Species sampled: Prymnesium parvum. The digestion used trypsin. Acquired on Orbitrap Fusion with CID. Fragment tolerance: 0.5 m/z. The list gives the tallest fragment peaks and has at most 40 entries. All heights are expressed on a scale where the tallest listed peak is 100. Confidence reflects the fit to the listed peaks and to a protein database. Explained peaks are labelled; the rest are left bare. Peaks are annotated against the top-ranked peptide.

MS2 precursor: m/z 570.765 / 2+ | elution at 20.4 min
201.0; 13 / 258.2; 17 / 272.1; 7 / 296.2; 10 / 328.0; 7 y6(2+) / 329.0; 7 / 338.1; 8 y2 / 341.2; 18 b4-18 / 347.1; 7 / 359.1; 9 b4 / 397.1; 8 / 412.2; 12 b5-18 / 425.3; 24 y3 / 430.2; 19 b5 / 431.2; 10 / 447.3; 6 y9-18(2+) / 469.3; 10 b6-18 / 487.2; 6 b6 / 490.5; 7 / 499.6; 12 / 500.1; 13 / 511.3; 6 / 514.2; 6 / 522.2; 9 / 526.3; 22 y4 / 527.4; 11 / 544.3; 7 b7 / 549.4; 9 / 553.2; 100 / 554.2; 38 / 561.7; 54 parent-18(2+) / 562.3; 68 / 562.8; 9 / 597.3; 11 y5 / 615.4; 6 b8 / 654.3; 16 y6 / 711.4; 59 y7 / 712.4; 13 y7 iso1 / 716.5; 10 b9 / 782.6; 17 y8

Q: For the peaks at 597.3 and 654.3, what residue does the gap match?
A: The difference is 57.0, which corresponds to glycine (G), residue mass 57.0.

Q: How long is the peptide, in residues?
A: A total of 12 residues.

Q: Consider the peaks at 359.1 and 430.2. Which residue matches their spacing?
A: Subtraction gives 71.1, which matches the residue mass of alanine (A) (71.0).

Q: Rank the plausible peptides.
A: AASEAGGATSYR
Probability: 99%

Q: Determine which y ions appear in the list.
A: y2, y3, y4, y5, y6, y7 and y8.

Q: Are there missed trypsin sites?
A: Missed cleavages: none.

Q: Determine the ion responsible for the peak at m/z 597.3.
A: The peak at m/z 597.3 comes from y5, that is, the last 5 residues (ATSYR), charge 1+.

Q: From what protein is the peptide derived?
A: Uncharacterized protein (AB1Y20_018106, A0AB34JNP3), residues 158 to 169.